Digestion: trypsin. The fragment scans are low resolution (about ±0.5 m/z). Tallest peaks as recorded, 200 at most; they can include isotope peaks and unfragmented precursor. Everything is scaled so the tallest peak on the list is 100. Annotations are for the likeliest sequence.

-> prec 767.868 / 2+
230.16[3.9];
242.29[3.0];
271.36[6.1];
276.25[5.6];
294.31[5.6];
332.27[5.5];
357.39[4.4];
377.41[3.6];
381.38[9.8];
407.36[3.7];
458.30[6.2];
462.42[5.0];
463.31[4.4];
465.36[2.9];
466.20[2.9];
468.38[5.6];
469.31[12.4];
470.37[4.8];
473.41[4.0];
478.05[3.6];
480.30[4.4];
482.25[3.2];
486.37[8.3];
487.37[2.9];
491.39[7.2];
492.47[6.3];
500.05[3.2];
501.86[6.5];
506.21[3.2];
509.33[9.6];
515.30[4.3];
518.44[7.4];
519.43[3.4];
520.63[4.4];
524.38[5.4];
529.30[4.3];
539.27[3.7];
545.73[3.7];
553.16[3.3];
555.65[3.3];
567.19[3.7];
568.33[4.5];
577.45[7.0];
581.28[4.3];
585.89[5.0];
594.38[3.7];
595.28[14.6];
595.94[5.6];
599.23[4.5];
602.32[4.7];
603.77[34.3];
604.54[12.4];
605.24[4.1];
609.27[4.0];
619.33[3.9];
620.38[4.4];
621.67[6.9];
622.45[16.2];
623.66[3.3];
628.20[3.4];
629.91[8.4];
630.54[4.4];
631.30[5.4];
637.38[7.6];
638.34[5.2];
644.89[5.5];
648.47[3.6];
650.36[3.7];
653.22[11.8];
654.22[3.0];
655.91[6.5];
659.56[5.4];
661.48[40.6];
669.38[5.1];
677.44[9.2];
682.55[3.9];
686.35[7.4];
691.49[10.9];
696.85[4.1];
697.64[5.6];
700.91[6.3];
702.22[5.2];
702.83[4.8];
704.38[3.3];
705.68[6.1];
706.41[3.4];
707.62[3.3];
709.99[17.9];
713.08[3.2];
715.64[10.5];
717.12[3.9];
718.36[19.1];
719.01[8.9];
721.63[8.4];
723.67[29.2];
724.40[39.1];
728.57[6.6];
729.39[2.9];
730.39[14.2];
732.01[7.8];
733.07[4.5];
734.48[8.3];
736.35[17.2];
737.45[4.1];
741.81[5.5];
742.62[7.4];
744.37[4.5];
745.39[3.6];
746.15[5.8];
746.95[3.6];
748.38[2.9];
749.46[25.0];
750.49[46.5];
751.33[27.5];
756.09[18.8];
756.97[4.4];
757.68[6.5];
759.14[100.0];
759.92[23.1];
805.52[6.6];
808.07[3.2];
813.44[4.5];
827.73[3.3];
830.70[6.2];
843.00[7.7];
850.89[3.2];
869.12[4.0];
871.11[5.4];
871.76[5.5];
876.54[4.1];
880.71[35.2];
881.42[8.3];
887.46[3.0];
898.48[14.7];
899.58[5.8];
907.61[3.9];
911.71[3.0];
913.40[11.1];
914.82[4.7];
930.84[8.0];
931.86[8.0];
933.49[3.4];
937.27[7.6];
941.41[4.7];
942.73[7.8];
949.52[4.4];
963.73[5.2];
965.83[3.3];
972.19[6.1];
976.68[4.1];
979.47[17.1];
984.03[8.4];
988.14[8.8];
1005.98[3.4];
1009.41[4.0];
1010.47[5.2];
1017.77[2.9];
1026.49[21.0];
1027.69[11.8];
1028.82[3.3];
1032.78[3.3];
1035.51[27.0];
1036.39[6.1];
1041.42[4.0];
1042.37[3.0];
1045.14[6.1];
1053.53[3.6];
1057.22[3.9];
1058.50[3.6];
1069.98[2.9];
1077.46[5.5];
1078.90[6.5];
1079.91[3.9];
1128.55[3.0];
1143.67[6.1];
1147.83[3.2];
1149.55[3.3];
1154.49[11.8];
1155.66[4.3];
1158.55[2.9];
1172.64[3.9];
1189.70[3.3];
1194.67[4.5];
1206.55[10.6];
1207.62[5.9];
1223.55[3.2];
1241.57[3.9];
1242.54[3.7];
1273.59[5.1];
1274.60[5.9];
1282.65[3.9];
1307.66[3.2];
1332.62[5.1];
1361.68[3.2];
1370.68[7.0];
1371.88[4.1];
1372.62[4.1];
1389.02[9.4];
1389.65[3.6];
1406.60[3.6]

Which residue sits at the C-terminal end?
Lysine, i.e. K.

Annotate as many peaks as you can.
759.14 precursor-H2O++, 661.48 y11++, 603.77 y10++, 1035.51 y8+, 1026.49 b9+, 718.36 y12++, 622.45 y5+, 898.48 y7+, 1027.69 b9+ 13C, 1154.49 b10+, 913.40 b8+, 1206.55 y10+, 381.38 y3+, 509.33 y4+, 881.42 y7-NH3+, 637.38 b6+, 1036.39 y8+ 13C, 1207.62 y10+ 13C, 899.58 y7+ 13C, 1155.66 b10+ 13C, 1009.41 b9-NH3+, 1241.57 b11+, 1242.54 b11+ 13C, 1149.55 y9+, 482.25 b5-H2O+, 1223.55 b11-H2O+

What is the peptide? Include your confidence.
{"VNDGNHEFIQSFK": "99%"}

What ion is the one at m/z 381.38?
The ion observed at m/z 381.38 is y3+. It represents the last 3 residues (SFK), charge 1+.